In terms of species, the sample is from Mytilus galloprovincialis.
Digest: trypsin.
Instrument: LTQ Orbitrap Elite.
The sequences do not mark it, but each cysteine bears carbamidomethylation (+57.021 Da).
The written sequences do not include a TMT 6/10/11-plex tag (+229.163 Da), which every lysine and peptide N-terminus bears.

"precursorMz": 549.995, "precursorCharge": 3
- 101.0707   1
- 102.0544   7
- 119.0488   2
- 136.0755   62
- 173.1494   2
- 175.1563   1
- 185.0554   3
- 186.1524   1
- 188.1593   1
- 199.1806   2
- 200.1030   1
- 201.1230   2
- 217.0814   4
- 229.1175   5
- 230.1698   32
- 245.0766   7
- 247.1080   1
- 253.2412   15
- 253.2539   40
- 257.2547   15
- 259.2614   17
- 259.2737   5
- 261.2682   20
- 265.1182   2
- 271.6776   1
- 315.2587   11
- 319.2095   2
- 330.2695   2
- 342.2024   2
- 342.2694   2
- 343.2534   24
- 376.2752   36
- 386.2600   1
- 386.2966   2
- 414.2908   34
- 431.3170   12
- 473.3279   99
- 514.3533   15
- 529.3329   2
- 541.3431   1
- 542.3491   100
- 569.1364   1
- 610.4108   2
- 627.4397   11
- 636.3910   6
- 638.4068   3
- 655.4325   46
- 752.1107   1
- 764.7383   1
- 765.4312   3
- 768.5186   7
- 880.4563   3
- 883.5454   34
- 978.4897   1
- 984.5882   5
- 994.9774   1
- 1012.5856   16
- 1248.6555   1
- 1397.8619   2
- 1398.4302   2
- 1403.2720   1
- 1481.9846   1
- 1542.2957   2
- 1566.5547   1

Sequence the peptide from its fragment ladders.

Neutral precursor mass: 1646.963 Da, from m/z 549.995 at charge 3+.

y series | from C-terminus | start H2O + H+ (19.018):
y1 376.2752: +357.2574 = K(+229.16)
y2 473.3279: +97.0527 = P
y3 636.3910: +163.0631 = Y
y4 765.4312: +129.0402 = E
y5 880.4563: +115.0251 = D
Interval from the last y ion to the full peptide (MH+): 767.51 = an unread stretch

b fragments, read from the N-terminus, starting with one proton (1.007):
b1 343.2534: +342.2461 = L/I with the terminal +229.16
b2 414.2908: +71.0374 = A
b3 542.3491: +128.0583 = Q
b4 655.4325: +113.0834 = L/I
b5 768.5186: +113.0861 = L/I
b6 883.5454: +115.0268 = D
b7 1012.5856: +129.0402 = E
Last b ion to MH+ minus water: 617.37 = an unread stretch

Sequence matched: IAQLLDEYPK (theoretical mass 1646.965 Da). These steps cannot tell L from I.

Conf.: almost certain
Assignments: 101.07 (immonium Q) | 102.05 (immonium E) | 136.08 (immonium Y) | 200.10 (AQ internal) | 201.12 (LD-CO internal) | 217.08 (DE-CO internal) | 229.12 (LD internal) | 230.17 (intact tag) | 245.08 (DE internal) | 315.26 (a1) | 342.20 (LLD internal) | 343.25 (b1) | 376.28 (y1) | 386.30 (a2) | 414.29 (b2) | 473.33 (y2) | 514.35 (a3) | 542.35 (b3) | 627.44 (a4) | 636.39 (y3) | 638.41 (b4-NH3) | 655.43 (b4) | 765.43 (y4) | 768.52 (b5) | 880.46 (y5) | 883.55 (b6) | 984.59 (a7) | 1012.59 (b7)